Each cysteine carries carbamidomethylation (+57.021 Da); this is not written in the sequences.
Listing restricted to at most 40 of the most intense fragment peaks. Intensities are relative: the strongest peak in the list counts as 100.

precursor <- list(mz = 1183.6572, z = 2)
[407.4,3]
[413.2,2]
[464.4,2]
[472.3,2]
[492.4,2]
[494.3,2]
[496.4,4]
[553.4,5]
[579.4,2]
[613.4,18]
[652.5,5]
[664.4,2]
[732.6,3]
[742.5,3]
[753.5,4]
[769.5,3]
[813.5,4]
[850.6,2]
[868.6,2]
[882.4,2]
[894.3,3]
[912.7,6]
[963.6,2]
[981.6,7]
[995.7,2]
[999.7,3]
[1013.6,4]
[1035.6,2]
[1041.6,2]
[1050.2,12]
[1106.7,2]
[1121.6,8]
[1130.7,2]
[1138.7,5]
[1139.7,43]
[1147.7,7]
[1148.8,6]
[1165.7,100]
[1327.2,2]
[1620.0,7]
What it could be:
#1 MK(+8.01)PVGLIGNSGGIVSSEPLSHLR(+10.01) (low, 40%)
Precursor neutral mass: 2365.300 Da
Marked peaks:
[407.4,3] [?]
[413.2,2] [?]
[464.4,2] [b4]
[472.3,2] [?]
[492.4,2] [?]
[494.3,2] [?]
[496.4,4] [?]
[553.4,5] [?]
[579.4,2] [?]
[613.4,18] [?]
[652.5,5] [?]
[664.4,2] [?]
[732.6,3] [y6]
[742.5,3] [?]
[753.5,4] [?]
[769.5,3] [?]
[813.5,4] [?]
[850.6,2] [?]
[868.6,2] [?]
[882.4,2] [?]
[894.3,3] [?]
[912.7,6] [?]
[963.6,2] [?]
[981.6,7] [?]
[995.7,2] [?]
[999.7,3] [?]
[1013.6,4] [?]
[1035.6,2] [y9]
[1041.6,2] [?]
[1050.2,12] [y21 2+]
[1106.7,2] [?]
[1121.6,8] [?]
[1130.7,2] [?]
[1138.7,5] [?]
[1139.7,43] [?]
[1147.7,7] [?]
[1148.8,6] [?]
[1165.7,100] [?]
[1327.2,2] [?]
[1620.0,7] [?]

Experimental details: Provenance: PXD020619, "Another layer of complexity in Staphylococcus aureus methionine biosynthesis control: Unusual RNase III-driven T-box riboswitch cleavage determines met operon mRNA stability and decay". This one is from Staphylococcus aureus subsp. aureus str. Newman. Peptides were generated by digestion with trypsin. Fragmented using CID. Low-resolution MS/MS; allow 0.5 m/z on fragment masses.